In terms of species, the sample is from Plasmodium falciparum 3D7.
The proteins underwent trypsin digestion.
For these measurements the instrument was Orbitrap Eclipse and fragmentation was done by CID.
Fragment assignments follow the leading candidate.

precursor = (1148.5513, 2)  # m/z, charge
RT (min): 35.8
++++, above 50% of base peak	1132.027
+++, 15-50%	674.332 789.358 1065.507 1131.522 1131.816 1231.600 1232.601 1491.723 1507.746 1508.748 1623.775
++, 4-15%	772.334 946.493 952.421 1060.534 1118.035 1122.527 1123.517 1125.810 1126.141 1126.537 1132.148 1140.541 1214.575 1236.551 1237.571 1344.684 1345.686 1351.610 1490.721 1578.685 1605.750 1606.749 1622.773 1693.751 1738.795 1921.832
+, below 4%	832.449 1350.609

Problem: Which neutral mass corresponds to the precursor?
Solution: With 1.00728 as the proton mass, (m/z − 1.00728) × 2 = 2295.088 Da.

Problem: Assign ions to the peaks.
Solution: 832.449 (y5) | 946.493 (y6) | 1060.534 (y7) | 1231.600 (y9) | 1344.684 (y10) | 1507.746 (y11) | 1622.773 (y12) | 674.332 (b4) | 789.358 (b5) | 952.421 (b6) | 1065.507 (b7) | 1122.527 (b8) | 1350.609 (b10) | 1214.575 (y9-NH3) | 1490.721 (y11-NH3) | 1605.750 (y12-NH3) | 772.334 (b5-NH3) | 1232.601 (y9 isotope) | 1345.686 (y10 isotope) | 1351.610 (b10 isotope) | 1606.749 (y12-NH3 isotope)

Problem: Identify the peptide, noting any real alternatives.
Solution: [TMT6plex]-NTNDDYIGNNNNNNNK[TMT6plex] - 99%